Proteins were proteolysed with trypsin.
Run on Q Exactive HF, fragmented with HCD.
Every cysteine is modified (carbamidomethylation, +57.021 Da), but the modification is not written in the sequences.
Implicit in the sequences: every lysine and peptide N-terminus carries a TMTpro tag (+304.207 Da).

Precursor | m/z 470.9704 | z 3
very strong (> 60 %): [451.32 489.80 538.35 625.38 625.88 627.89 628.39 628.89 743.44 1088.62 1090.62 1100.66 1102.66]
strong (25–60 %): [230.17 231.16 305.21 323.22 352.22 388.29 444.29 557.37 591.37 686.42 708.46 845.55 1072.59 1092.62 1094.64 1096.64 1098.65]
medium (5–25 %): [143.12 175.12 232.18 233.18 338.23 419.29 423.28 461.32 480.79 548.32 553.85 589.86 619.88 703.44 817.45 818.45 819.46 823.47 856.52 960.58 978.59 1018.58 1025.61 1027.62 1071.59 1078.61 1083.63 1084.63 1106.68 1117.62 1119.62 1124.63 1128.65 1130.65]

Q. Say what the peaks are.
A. 231.16 is b(1)^2+, 305.21 is intact tag, 352.22 is b(3)^2+, 451.32 is y(1), 461.32 is b(1), 480.79 is b(6)^2+, 538.35 is y(2), 557.37 is b(2)-17, 686.42 is b(3)-17, 703.44 is b(3), 708.46 is y(4), 743.44 is b(4)-17, 856.52 is b(5)-17, 960.58 is b(6)

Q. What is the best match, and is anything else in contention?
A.
1. RLEGLSK (prob. 90%)

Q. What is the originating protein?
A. Ceramide synthase 6 (Cers6, Q8C172), residues 98 to 104.

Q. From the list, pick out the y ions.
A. y1, y2 and y4.

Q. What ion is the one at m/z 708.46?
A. The ion y(4) accounts for m/z 708.46: the last 4 residues (GLSK), charge 1+.

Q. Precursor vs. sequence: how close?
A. The theoretical m/z is 470.9690, which gives an error of +3.0 ppm.